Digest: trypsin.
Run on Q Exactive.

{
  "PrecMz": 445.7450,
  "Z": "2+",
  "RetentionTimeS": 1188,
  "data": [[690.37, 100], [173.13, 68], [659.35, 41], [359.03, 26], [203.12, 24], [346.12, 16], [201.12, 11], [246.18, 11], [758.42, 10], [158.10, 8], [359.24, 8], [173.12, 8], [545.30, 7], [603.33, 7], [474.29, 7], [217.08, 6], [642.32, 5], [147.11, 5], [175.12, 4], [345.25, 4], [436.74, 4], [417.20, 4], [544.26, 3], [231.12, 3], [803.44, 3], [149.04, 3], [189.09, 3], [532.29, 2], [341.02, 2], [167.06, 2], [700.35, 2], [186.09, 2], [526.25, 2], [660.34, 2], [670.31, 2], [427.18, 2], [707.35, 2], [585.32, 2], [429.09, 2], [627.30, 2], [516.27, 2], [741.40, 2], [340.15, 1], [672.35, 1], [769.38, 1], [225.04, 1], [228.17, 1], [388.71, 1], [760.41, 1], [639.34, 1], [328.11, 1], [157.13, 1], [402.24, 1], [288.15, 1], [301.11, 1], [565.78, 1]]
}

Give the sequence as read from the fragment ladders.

In neutral form, the 2+ precursor at m/z 445.7450 has a mass of 889.475 Da.

From the C-terminus, the y series, with water plus one proton (19.018) as its origin:
y1 147.11: +128.09 = K
y2 246.18: +99.07 = V
y3 345.25: +99.07 = V
y4 474.29: +129.04 = E
y5 603.33: +129.04 = E
y6 690.37: +87.04 = S
y7 803.44: +113.07 = L/I
Subtract the last y ion from the whole peptide (MH+): 87.04 = S

b fragments, read from the N-terminus, starting with one proton (1.007):
b2 201.12: +200.11 = tentatively L/I + S, or T + V, order unknown
b3 288.15: +87.03 = S
b4 417.20: +129.05 = E

The peptide matched here is SLSEEVVK; its mass is calculated as 889.476 Da. The steps do not tell L from I, so the letters chosen there are not shown by the ladders.

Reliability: 0.99
Peak annotations:
- 147.11: y1
- 246.18: y2
- 345.25: y3
- 474.29: y4
- 603.33: y5
- 690.37: y6
- 803.44: y7
- 402.24: y7++
- 201.12: b2
- 288.15: b3
- 417.20: b4
- 228.17: y2-H2O
- 585.32: y5-H2O
- 672.35: y6-H2O
- 627.30: b6-H2O
- 173.13: a2
- 436.74: prec-H2O++
- 189.09: internal SE-CO
- 217.08: internal SE
- 346.12: internal SEE